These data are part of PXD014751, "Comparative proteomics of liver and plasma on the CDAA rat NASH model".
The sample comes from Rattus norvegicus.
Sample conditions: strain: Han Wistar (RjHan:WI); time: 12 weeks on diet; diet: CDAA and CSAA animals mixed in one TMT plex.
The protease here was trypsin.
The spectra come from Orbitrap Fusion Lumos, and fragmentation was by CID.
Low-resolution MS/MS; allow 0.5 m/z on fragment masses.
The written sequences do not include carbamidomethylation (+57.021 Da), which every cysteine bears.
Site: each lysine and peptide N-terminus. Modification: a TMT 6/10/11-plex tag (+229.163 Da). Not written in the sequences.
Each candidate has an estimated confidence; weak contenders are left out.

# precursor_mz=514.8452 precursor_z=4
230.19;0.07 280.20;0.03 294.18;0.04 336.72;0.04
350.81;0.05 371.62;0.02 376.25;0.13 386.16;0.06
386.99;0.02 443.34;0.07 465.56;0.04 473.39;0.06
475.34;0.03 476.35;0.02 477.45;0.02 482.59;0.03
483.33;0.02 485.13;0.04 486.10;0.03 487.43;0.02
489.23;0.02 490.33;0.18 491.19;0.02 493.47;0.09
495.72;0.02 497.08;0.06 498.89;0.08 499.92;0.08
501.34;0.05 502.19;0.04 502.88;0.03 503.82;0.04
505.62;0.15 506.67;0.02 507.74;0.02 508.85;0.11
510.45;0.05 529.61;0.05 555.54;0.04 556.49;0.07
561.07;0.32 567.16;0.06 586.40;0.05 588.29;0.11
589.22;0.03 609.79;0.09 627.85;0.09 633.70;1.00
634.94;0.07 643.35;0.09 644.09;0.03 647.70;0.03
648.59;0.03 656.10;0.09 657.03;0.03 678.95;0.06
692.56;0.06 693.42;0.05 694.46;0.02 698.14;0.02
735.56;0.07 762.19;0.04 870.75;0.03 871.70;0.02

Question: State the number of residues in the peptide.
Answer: A total of 10 residues.

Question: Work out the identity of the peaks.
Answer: 376.25 y_1 | 588.29 y_3 | 586.40 y_6++ | 643.35 y_7++ | 678.95 y_8++ | 499.92 b_5++ | 561.07 b_9+++ | 589.22 y_3 iso1

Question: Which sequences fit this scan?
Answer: {"KIANLLKPDK": "99%"}

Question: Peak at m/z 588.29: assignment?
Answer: The ion observed at m/z 588.29 is y_3. It represents the last 3 residues (PDK), charge 1+.

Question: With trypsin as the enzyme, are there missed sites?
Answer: 1 altogether: after K1.